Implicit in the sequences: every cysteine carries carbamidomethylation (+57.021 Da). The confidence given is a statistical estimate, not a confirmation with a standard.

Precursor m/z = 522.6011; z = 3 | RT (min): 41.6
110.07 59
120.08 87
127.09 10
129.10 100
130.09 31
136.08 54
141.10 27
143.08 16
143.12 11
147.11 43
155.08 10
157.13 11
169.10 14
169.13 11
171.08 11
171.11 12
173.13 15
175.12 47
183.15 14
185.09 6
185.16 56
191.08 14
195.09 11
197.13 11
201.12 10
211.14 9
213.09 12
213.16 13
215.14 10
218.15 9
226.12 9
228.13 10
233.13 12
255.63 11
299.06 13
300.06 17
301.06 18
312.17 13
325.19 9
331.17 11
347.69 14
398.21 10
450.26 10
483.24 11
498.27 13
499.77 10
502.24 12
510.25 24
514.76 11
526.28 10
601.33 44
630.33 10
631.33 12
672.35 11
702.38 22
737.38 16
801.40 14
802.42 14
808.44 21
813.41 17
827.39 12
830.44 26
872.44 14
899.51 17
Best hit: APGFAHLAALDHM[+15.9949]AK
Probability correct: 0.99
Alternatives: n/a
Modified residues: oxidation on M13
Monoisotopic mass: 1564.7820 Da
Share of listed intensity explained: 39%
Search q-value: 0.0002
Source protein: Complex I-49kD (DPMN_058193, A0A9D4C1B5)
Protein positions: 430-444
Measured neutral mass: 1564.781 Da
Residues whose order the peaks leave open: A1-P2, F4-L7, A9-D11, H12-M13
Explained peaks: 110.07 = imm(H); 120.08 = imm(F); 129.10 = y1-H2O; 130.09 = y1-NH3; 141.10 = a2; 147.11 = y1; 169.10 = b2; 201.12 = y2-NH3; 218.15 = y2; 226.12 = b3; 347.69 = b7²⁺; 502.24 = y4; 510.25 = internal-PGFAH; 801.40 = y7; 808.44 = y8-CH4SO; 872.44 = y8

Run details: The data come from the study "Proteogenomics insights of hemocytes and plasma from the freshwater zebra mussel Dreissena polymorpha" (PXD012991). The sample under study is from Dreissena polymorpha. Proteins were cut into peptides with trypsin. Instrument of acquisition: Q Exactive.